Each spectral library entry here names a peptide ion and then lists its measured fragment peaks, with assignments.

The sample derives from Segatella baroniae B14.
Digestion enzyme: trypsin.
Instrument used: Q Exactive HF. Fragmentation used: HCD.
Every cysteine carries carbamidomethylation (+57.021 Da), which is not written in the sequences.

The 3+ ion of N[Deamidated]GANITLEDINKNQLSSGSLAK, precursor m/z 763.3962
(168.0766; 16), (173.0556; 14) (b2)
(187.1439; 12) (int. IT-CO), (199.0709; 7)
(200.1389; 12) (y2-H2O), (215.1390; 10) (int. IT)
(218.1496; 10) (y2), (244.0947; 10) (b3)
(288.2027; 14), (294.1805; 25)
(313.1137; 20), (315.1450; 11)
(341.1084; 23) (b4-NH3), (351.2030; 25)
(353.1079; 11), (358.1310; 17)
(385.1487; 7), (386.1820; 14)
(408.1876; 7), (413.1449; 15)
(426.1968; 12), (443.2235; 9) (a5)
(454.1904; 13) (b5-NH3), (459.2080; 10) (int. TLED)
(470.1661; 91), (471.2195; 14) (b5)
(521.2495; 7), (537.2833; 100)
(549.2432; 8), (562.3192; 14) (y6)
(572.2906; 7), (613.8077; 9)
(649.3508; 37) (y7), (680.3867; 7) (y13(2+))
(737.8945; 12) (y14(2+)), (745.3229; 8)
(748.3983; 29), (754.3689; 7)
(778.3506; 11), (783.3960; 7)
(793.4127; 7) (y15-H2O(2+)), (793.9106; 8) (y15-NH3(2+))
(802.4172; 21) (y15(2+)), (819.4359; 17)
(858.9587; 23) (y16(2+)), (890.4808; 28)
(900.4788; 8) (y17-H2O(2+)), (900.9732; 16) (y17-NH3(2+))
(909.4833; 70) (y17(2+)), (957.5114; 7) (y18-NH3(2+))
(958.4755; 8), (959.4778; 11)
(966.0265; 17) (y18(2+)), (968.4703; 10)
(977.5042; 36), (1004.5355; 31) (y10)
(1023.0483; 9) (y19(2+)), (1132.6294; 11) (y11)
(1140.5657; 19), (1211.6033; 13)
(1238.5499; 8), (1246.6729; 20) (y12)
(1358.6746; 14), (1359.7020; 11)
Reliability: fairly confident

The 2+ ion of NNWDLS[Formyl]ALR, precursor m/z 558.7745
(84.0448; 12), (84.0812; 20)
(86.0968; 75) (Imm-L/I), (87.0557; 29) (a1)
(88.0398; 22) (Imm-D), (102.0553; 7)
(110.0713; 10), (115.0869; 8)
(120.0808; 25), (129.1022; 23)
(130.0651; 22), (130.0862; 14)
(133.0607; 16), (136.0756; 23)
(142.0611; 8), (147.1126; 22)
(159.0915; 40) (Imm-W), (167.0453; 7)
(170.0591; 14), (173.0556; 7)
(175.1188; 34) (y1), (183.1489; 12)
(184.0715; 34), (190.0822; 8)
(195.0397; 20), (201.0978; 10) (a2)
(201.1229; 9), (212.0660; 36) (b2-NH3)
(226.0817; 11), (226.1183; 10)
(229.0929; 44) (b2), (244.1651; 14)
(269.0875; 14), (273.1327; 7)
(283.1025; 20), (311.1119; 7)
(353.1232; 9), (359.2379; 9) (y3)
(374.2061; 10), (381.1175; 11)
(382.7196; 11), (415.1722; 9) (b3)
(436.2201; 14) (y7-NH3(2+)), (474.2668; 39) (y4)
(496.1442; 10), (531.2852; 7)
(541.3455; 29), (541.7472; 20)
(550.2584; 10) (p-NH3(2+)), (550.7719; 8)
(554.2971; 10), (587.3503; 59) (y5)
(630.3634; 7), (656.3740; 21)
(702.3770; 100) (y6), (761.3995; 6)
(764.4341; 19), (842.4540; 12)
(871.4362; 6) (y7-NH3), (874.4769; 10)
(888.4565; 57) (y7), (892.4785; 10)
(1003.4966; 7), (1012.4854; 8)
Reliability: fairly confident